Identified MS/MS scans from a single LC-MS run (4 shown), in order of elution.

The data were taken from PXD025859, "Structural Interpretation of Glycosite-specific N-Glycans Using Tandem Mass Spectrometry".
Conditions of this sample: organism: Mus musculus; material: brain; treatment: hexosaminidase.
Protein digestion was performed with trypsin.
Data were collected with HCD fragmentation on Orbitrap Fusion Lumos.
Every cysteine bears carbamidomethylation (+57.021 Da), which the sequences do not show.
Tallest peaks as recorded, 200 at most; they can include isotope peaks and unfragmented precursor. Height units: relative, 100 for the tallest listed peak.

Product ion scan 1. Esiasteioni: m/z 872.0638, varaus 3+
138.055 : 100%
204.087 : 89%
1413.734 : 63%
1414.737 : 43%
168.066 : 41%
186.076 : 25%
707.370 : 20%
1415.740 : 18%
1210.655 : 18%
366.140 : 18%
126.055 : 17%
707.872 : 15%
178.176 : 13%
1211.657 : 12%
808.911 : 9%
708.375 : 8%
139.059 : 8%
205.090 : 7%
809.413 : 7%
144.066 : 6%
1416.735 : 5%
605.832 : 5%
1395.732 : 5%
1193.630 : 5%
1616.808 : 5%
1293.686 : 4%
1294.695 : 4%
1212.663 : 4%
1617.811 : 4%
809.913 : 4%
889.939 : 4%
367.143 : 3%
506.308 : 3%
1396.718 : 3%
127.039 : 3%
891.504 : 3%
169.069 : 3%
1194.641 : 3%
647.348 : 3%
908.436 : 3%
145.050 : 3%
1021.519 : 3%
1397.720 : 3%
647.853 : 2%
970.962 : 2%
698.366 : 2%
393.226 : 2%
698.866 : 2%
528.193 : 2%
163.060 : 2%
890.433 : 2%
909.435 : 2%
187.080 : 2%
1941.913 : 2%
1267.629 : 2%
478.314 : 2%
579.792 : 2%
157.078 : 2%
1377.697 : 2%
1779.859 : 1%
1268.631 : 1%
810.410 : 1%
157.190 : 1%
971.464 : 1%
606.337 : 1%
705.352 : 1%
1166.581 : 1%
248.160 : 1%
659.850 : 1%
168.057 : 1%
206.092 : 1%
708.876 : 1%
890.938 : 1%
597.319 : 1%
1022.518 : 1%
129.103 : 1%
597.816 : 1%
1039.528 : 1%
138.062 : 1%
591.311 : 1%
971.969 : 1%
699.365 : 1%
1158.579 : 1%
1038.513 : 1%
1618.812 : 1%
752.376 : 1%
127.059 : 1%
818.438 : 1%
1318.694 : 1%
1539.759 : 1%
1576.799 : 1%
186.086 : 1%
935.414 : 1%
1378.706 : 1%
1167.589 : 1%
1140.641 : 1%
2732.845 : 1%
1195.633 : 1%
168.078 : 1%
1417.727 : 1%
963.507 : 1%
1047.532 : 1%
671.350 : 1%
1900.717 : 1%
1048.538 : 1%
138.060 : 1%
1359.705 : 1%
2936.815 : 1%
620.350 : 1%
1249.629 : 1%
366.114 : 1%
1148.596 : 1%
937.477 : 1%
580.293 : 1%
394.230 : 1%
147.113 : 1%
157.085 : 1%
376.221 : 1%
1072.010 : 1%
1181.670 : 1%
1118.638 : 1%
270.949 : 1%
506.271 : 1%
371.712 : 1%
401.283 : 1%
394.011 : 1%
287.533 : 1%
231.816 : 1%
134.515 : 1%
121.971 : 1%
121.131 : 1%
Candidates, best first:
  VGVHINNTQTK, glycosylated (about 1404 Da of glycan, composition uncertain) - 0.90
Explained peaks:
HexNAc fragment oxonium 138.055
HexNAc oxonium 204.087
Y1 1413.734
Y1 M+1 1414.737
HexNAc-2H2O oxonium 168.066
HexNAc-H2O oxonium 186.076
Y1^2 707.370
Y1 M+2 1415.740
Y0 1210.655
HexHexNAc oxonium 366.140
Y1^2 M+1 707.872
Y0 M+1 1211.657
Y2^2 808.911
Y1^2 M+2 708.375
HexNAc fragment oxonium M+1 139.059
HexNAc oxonium M+1 205.090
Y2^2 M+1 809.413
HexNAc fragment oxonium 144.066
Y1 M+3 1416.735
Y0^2 605.832
Y2 1616.808
Y0 M+2 1212.663
Y2 M+1 1617.811
Y2^2 M+2 809.913
Y3^2 889.939
HexHexNAc oxonium M+1 367.143
b5 506.308
HexNAc-2H2O oxonium M+1 169.069
Y4^2 970.962
b4 393.226
Hex2HexNAc oxonium 528.193
Y3^2 M+1 890.433
HexNAc-H2O oxonium M+1 187.080
a5 478.314
Y2^2 M+3 810.410
Y4^2 M+1 971.464
Y0^2 M+1 606.337
y6 705.352
y2 248.160
HexNAc oxonium M+2 206.092
Y1^2 M+3 708.876
Y3^2 M+2 890.938
a2 129.103
y5 591.311
Y4^2 M+2 971.969
Y2 M+2 1618.812
y7 818.438
b4 M+1 394.230

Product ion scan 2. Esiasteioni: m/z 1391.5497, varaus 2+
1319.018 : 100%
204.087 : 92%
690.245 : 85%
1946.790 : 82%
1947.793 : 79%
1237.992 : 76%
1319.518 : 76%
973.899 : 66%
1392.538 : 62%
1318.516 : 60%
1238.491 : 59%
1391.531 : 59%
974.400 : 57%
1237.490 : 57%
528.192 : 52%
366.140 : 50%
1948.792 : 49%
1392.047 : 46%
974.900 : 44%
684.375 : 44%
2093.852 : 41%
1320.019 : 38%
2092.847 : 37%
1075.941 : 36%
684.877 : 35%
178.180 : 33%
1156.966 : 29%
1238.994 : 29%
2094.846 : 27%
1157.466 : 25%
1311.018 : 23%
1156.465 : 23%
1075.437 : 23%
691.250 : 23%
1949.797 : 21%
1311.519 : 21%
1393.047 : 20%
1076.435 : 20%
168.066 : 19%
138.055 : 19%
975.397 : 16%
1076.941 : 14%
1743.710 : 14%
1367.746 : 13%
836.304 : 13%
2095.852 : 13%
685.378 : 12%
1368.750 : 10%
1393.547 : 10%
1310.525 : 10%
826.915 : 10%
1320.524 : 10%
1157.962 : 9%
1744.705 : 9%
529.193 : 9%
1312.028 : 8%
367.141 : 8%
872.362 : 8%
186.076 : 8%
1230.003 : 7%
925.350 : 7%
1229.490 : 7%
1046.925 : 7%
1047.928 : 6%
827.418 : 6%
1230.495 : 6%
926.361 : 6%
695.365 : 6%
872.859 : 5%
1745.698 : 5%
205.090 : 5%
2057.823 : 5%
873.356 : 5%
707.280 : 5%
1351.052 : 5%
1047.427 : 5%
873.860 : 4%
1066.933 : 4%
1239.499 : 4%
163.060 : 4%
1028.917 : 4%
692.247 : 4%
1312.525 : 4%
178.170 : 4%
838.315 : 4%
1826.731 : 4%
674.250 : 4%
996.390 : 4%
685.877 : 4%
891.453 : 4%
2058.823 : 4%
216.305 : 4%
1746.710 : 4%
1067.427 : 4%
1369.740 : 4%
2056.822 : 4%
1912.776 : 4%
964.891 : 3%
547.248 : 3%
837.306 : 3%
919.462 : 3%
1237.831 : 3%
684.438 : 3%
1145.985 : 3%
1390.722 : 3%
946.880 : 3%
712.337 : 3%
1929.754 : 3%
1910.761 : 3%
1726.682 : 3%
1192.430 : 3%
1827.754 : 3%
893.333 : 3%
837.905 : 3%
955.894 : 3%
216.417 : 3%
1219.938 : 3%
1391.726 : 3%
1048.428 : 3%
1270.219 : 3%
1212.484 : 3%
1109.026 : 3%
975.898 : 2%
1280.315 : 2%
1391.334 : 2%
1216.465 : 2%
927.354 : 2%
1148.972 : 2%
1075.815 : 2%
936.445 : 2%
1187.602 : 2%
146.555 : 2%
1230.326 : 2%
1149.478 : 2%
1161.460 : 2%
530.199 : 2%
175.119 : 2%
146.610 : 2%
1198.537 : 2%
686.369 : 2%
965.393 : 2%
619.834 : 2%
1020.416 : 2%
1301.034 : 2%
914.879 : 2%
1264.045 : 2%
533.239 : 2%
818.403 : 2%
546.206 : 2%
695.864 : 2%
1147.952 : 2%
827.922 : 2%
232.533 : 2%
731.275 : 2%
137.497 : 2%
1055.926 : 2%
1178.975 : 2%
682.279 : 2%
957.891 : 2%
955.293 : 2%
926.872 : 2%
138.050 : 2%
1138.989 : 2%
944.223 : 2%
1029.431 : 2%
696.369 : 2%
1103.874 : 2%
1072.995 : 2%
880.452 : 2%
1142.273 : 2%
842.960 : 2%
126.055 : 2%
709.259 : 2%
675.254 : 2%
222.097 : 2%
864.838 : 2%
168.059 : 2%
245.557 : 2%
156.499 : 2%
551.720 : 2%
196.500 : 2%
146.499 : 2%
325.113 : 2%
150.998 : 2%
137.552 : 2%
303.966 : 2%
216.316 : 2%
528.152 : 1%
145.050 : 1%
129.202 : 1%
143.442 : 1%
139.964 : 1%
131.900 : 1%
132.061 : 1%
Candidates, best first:
  LTSCATN[Glycan:HexNAc2Hex3Fuc1]ASMCGDEAR - 0.90
Formula: C105H176N24O57S3 | Theoretical neutral mass: 2781.0773 Da | Source protein: Prolow-density lipoprotein receptor-related protein 1 (Lrp1, Q91ZX7) | Position in protein: 3783-3798
Explained peaks:
Y5^2 M+1 1319.018
HexNAc oxonium 204.087
y6-NH3 690.245
Y1 1946.790
Y1 M+1 1947.793
Y4^2 M+1 1237.992
Y5^2 M+2 1319.518
Y1^2 973.899
Y5^2 1318.516
Y4^2 M+2 1238.491
Y1^2 M+1 974.400
Y4^2 1237.490
Hex2HexNAc oxonium 528.192
HexHexNAc oxonium 366.140
Y1 M+2 1948.792
Y1^2 M+2 974.900
Y1+Fuc M+1 2093.852
Y5^2 M+3 1320.019
Y1+Fuc 2092.847
Y2^2 M+1 1075.941
Y3^2 M+1 1156.966
Y4^2 M+3 1238.994
Y1+Fuc M+2 2094.846
Y3^2 M+2 1157.466
Y3^2 1156.465
Y2^2 1075.437
y6-NH3 M+1 691.250
Y1 M+3 1949.797
Y2^2 M+2 1076.435
HexNAc-2H2O oxonium 168.066
HexNAc fragment oxonium 138.055
Y1^2 M+3 975.397
Y2^2 M+3 1076.941
Y0 1743.710
Y1+Fuc M+3 2095.852
Y3^2 M+3 1157.962
Y0 M+1 1744.705
Hex2HexNAc oxonium M+1 529.193
HexHexNAc oxonium M+1 367.141
Y0^2 872.362
HexNAc-H2O oxonium 186.076
y8 925.350
Y1+Fuc^2 1046.925
Y1+Fuc^2 M+2 1047.928
y8 M+1 926.361
Y0^2 M+1 872.859
Y0 M+2 1745.698
HexNAc oxonium M+1 205.090
Y0^2 M+2 873.356
y6 707.280
Y1+Fuc^2 M+1 1047.427
Y0^2 M+3 873.860
y7 838.315
y9 996.390
Y0 M+3 1746.710
y5 547.248
Y1+Fuc^2 M+3 1048.428
Hex2HexNAc oxonium M+2 530.199
y1 175.119
b10-NH3 1020.416
b5 533.239

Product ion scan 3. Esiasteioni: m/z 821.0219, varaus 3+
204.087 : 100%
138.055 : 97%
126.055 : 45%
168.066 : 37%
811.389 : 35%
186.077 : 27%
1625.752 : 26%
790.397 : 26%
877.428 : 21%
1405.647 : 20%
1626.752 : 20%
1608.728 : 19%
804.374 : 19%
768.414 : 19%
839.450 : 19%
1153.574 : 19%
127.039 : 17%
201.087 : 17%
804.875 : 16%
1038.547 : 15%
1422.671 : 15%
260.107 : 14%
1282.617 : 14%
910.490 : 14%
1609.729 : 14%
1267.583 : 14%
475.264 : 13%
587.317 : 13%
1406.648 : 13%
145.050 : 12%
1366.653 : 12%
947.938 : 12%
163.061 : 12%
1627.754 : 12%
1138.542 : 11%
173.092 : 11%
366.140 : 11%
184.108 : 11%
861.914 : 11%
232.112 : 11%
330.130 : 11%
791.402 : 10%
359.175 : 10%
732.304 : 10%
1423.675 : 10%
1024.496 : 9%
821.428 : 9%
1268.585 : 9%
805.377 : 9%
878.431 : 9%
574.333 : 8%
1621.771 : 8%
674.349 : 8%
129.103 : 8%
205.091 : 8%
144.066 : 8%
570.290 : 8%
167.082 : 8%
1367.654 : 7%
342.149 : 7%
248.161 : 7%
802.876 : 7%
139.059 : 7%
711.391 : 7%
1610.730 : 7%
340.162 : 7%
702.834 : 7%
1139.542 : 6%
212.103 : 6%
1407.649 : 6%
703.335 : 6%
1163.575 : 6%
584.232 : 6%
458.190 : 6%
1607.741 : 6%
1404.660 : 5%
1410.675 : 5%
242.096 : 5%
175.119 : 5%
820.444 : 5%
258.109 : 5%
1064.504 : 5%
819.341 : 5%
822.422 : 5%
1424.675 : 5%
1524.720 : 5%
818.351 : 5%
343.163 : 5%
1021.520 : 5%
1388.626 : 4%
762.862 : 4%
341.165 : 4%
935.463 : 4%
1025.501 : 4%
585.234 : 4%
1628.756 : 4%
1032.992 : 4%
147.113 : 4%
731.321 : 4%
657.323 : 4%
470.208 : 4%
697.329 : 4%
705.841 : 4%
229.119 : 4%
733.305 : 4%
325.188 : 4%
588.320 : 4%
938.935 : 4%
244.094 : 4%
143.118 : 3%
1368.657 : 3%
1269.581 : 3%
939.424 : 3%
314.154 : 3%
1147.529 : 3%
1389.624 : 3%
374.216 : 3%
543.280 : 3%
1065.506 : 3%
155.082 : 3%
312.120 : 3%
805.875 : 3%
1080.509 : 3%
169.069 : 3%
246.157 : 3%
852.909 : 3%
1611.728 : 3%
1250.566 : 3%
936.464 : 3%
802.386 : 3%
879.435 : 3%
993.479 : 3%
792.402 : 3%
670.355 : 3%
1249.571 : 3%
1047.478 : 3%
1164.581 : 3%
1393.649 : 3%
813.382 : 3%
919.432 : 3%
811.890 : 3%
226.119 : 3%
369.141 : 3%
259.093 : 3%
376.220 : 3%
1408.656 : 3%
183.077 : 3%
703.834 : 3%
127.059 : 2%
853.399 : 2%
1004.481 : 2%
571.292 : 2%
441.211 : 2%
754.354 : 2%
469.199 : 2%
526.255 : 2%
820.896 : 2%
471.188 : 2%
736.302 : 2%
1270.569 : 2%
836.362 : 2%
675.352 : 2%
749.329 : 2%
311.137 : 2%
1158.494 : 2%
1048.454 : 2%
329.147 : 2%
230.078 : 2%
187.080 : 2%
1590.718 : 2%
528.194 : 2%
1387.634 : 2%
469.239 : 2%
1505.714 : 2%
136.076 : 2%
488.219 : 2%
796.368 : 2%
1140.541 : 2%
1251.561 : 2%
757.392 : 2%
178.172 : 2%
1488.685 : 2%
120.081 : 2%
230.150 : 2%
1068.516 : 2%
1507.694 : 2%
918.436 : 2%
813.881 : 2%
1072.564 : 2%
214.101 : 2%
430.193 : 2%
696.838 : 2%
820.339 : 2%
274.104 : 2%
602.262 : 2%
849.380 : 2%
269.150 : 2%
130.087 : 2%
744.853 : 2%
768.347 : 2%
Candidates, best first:
  QMVENFSPNQTK carrying about 1038 Da of N-glycan of unsettled composition - 0.90
Explained peaks:
HexNAc oxonium 204.087
HexNAc fragment oxonium 138.055
HexNAc-2H2O oxonium 168.066
HexNAc-H2O oxonium 186.077
Y1 1625.752
Y1 M+1 1626.752
Y0 1422.671
b2 260.107
y5 587.317
Y1 M+2 1627.754
HexHexNAc oxonium 366.140
PN-CO internal 184.108
a2 232.112
b3 359.175
b6-NH3 732.304
Y0 M+1 1423.675
y6 674.349
y1-H2O 129.103
HexNAc oxonium M+1 205.091
HexNAc fragment oxonium 144.066
y5-NH3 570.290
b3-NH3 342.149
y2 248.161
HexNAc fragment oxonium M+1 139.059
PNQ internal 340.162
PN internal 212.103
y10 1163.575
b2-H2O 242.096
y9 1064.504
b7-NH3 819.341
Y0 M+2 1424.675
b7-H2O 818.351
VEN internal 343.163
y8 935.463
Y1 M+3 1628.756
y1 147.113
b6-H2O 731.321
y6-NH3 657.323
b4-H2O 470.208
VE internal 229.119
b6-NH3 M+1 733.305
y5 M+1 588.320
EN internal 244.094
y9 M+1 1065.506
HexNAc-2H2O oxonium M+1 169.069
y8 M+1 936.464
y9-NH3 1047.478
y10 M+1 1164.581
y5-NH3 M+1 571.292
PNQT internal 441.211
y6 M+1 675.352
HexNAc-H2O oxonium M+1 187.080
y2-H2O 230.150
b7-NH3 M+1 820.339

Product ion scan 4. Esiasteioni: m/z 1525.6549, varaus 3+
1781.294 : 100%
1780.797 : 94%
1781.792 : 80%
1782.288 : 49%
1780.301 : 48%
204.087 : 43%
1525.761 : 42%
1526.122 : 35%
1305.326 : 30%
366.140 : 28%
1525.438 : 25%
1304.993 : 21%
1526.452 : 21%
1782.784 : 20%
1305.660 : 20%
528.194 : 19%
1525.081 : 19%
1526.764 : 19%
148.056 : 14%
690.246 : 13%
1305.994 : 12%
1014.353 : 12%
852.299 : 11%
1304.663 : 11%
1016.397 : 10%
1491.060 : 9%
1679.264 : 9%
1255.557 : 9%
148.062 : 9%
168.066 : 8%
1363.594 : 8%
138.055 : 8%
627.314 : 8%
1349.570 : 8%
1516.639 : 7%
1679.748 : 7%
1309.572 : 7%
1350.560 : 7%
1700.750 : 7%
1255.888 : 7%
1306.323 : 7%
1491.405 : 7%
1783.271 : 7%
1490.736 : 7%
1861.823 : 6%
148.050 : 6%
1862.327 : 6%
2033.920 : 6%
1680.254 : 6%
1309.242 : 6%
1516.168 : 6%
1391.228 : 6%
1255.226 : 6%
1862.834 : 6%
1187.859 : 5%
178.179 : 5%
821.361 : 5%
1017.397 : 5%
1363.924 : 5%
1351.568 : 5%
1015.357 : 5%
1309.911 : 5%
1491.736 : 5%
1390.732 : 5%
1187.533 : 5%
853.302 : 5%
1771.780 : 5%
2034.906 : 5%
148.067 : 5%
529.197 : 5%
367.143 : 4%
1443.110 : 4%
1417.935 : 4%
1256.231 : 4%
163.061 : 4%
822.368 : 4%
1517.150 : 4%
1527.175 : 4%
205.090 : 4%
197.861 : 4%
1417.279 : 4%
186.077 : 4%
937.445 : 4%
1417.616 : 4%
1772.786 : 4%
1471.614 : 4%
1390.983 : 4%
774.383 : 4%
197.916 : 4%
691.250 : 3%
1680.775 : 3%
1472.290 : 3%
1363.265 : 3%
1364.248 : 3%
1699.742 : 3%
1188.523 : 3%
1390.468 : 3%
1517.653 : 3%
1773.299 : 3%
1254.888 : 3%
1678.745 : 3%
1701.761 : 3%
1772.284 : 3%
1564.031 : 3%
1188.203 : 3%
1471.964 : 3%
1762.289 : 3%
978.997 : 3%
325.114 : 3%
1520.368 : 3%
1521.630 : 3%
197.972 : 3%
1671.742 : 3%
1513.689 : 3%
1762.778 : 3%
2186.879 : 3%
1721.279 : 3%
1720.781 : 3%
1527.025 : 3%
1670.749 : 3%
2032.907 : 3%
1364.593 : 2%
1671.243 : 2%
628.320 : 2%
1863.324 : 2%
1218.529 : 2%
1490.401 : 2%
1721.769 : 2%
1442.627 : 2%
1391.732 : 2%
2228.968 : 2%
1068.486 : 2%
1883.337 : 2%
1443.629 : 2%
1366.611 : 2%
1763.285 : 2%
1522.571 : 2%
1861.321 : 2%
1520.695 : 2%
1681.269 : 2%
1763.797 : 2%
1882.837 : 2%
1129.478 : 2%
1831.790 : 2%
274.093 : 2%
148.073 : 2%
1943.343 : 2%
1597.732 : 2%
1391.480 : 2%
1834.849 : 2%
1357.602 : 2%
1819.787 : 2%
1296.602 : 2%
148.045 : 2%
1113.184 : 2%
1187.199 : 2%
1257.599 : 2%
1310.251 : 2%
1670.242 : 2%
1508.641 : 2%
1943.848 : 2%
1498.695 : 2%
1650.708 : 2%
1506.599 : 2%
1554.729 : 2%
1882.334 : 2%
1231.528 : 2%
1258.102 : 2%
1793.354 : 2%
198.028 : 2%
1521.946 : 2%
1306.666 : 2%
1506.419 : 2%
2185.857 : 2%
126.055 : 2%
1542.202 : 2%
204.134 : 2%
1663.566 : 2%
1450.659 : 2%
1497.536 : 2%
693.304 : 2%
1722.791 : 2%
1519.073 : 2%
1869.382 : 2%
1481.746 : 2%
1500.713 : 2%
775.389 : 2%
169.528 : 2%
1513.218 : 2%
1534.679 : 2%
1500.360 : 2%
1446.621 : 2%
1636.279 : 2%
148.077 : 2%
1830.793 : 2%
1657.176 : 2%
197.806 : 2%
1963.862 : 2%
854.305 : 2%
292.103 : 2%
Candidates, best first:
  DEDAENLGHFVM[Oxidation]FPANGSIDLMYFPYYGK, glycosylated (about 1216 Da of glycan, composition uncertain), taking the precursor as the M+2 isotope peak - 0.90
Explained peaks:
Y1^2 M+2 1781.294
Y1^2 M+1 1780.797
Y1^2 M+3 1781.792
Y1^2 1780.301
HexNAc oxonium 204.087
HexHexNAc oxonium 366.140
Hex2HexNAc oxonium 528.194
Y2^3 M+2 1255.557
HexNAc-2H2O oxonium 168.066
HexNAc fragment oxonium 138.055
y5 627.314
Y2^3 M+3 1255.888
Y2^3 M+1 1255.226
Y1^3 M+2 1187.859
Y1^3 M+1 1187.533
Hex2HexNAc oxonium M+1 529.197
HexHexNAc oxonium M+1 367.143
HexNAc oxonium M+1 205.090
HexNAc-H2O oxonium 186.077
y7 937.445
y6 774.383
Y2^3 1254.888
Y0^2 1678.745
Y1^3 M+3 1188.203
b13 1521.630
y5 M+1 628.320
y8 1068.486
y10 1296.602
Y1^3 1187.199
y2 204.134
y6 M+1 775.389